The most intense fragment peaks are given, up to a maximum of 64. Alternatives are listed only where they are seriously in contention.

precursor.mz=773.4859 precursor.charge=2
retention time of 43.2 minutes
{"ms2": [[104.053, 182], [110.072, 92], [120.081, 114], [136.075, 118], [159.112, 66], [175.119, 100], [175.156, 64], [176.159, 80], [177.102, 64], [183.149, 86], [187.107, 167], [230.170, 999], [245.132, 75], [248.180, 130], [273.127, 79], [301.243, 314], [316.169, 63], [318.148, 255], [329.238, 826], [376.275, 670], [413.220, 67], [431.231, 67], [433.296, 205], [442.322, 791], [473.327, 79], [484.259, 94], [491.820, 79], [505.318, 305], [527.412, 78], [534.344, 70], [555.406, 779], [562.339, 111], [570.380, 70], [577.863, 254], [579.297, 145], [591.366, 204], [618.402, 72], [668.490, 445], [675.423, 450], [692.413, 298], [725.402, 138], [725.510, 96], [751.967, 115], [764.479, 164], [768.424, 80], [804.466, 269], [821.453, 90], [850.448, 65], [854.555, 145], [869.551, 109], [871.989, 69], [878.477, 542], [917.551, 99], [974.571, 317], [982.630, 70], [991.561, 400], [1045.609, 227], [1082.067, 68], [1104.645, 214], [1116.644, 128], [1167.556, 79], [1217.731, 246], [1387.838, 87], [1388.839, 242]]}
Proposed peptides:
1) (+229.16)-VLILGETGTGK(+229.16) 80%
2) (+229.16)-VLLLGETGTGK(+229.16) 20%
The I/L forms fit the peaks equally well.
Observed mass: 1544.957 Da
Fragment ions, taking the likeliest candidate: 230.17 -> whole tag, 301.24 -> a1, 329.24 -> b1, 376.28 -> y1, 431.23 -> y7-NH3²⁺, 433.30 -> y2, 442.32 -> b2, 527.41 -> a3, 534.34 -> y3, 555.41 -> b3, 591.37 -> y4, 668.49 -> b4, 692.41 -> y5, 725.51 -> b5, 764.48 -> precursor-H2O²⁺, 821.45 -> y6, 854.56 -> b6, 878.48 -> y7, 991.56 -> y8, 1104.65 -> y9, 1217.73 -> y10

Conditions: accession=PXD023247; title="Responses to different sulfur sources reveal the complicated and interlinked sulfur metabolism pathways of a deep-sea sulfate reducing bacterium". The sample material stems from Oceanidesulfovibrio marinus. Conditions of this sample: run type: fraction series; strain: CS1; material: cells. Enzyme used for proteolysis: trypsin. Spectra were acquired by HCD fragmentation; the instrument was Q Exactive Plus.